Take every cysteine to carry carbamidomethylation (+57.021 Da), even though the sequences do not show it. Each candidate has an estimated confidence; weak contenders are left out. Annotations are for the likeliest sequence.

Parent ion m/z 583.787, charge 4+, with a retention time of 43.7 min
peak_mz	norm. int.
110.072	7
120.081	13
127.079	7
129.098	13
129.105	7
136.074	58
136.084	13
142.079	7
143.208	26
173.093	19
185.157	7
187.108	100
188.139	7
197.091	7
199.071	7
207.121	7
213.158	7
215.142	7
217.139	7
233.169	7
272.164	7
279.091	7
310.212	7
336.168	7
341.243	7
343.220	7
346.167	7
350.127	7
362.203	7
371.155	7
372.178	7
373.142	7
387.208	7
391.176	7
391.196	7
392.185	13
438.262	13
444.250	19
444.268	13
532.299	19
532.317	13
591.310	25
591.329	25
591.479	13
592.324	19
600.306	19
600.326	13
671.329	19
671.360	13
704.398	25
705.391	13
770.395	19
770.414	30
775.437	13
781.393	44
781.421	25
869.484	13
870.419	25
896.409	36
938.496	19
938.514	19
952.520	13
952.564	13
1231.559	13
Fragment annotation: 362.203 = y4 | 600.306 = y6 +TH | 770.414 = y8 +VA | 869.484 = y9 +V | 129.105 = y1-H2O | 173.093 = y4-NH3 2+ | 197.091 = b2-H2O | 187.108 = a2 | 272.164 = internal VAT | 110.072 = immonium H | 120.081 = immonium F | 136.074 = immonium Y
Call: DVSGAAHIEGFYSEVVATHGSAK, probability 0.60

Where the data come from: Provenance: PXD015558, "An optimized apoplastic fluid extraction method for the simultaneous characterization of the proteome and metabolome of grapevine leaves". Organism of origin: Vitis vinifera. Apoplastic fluid from vacuum-infiltrated leaves; proteins precipitated with ammonium acetate in methanol, separated by 1D gel into two fractions, in-gel trypsin digestion; nanoLC425 Eksigent coupled to a TripleTOF 6600, search against NCBI Vitis vinifera. Sample conditions: material: leaf apoplastic fluid; extract: apoplastic proteins, methanol/ammonium acetate precipitated, in-gel trypsin digest. The peptides come from proteins digested with trypsin. Instrument for these spectra: TripleTOF 6600.